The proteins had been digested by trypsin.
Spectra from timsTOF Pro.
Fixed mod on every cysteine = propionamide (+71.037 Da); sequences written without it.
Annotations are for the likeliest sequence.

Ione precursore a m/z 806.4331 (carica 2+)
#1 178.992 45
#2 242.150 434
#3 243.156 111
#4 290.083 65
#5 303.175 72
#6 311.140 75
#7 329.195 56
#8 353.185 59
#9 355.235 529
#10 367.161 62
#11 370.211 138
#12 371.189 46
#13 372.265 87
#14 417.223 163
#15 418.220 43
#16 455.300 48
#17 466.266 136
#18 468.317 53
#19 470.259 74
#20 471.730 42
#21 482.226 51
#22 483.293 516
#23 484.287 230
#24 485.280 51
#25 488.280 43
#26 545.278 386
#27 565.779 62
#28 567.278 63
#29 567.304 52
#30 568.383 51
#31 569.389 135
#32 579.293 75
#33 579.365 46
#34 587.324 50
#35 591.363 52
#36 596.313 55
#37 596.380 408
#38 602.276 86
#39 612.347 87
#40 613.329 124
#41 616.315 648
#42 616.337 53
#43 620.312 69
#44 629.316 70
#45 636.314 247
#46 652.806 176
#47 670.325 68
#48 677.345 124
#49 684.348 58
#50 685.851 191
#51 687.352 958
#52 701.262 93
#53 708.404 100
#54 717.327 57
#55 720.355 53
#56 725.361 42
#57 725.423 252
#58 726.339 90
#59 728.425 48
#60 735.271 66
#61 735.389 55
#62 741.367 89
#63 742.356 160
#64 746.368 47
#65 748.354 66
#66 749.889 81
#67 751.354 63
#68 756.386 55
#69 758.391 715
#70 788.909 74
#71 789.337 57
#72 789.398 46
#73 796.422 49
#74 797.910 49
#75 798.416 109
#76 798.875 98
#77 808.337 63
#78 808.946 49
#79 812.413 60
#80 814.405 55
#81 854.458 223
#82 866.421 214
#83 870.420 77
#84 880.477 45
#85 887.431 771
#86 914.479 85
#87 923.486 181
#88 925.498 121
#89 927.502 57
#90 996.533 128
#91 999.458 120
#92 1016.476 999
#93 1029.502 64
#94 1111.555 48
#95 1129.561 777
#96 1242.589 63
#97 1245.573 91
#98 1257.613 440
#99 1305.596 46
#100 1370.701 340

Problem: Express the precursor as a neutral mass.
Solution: Evaluating 2 × (m/z − 1.00728) gives 1610.852 Da.

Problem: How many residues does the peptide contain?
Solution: 14 residues long.

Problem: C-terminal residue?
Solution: That is arginine (R).

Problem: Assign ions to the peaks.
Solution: 1016.476 y9, 687.352 y6, 1129.561 y10, 887.431 y8, 758.391 y7, 616.315 y5, 355.235 b3, 483.293 b4, 1257.613 y11, 242.150 b2, 596.380 b5, 545.278 y4, 1370.701 y12, 725.423 b6, 854.458 b7, 685.851 y12^2+, 417.223 y3, 370.211 int. QLQ, 466.266 b4-NH3, 996.533 b9, 677.345 y12-NH3^2+, 925.498 b8, 999.458 y9-NH3, 741.367 y7-NH3, 749.889 y13^2+, 303.175 y2, 629.316 y11^2+, 620.312 y11-H2O^2+, 670.325 y6-NH3, 568.383 a5, 797.910 precursor-NH3^2+, 455.300 a4, 1111.555 y10-H2O, 371.189 y7-NH3^2+

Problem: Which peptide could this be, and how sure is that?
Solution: LQLQLEEAAAQNQR
P(correct): 0.99

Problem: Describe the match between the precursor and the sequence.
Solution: Calculation gives m/z 806.4261, hence an error of +8.7 ppm.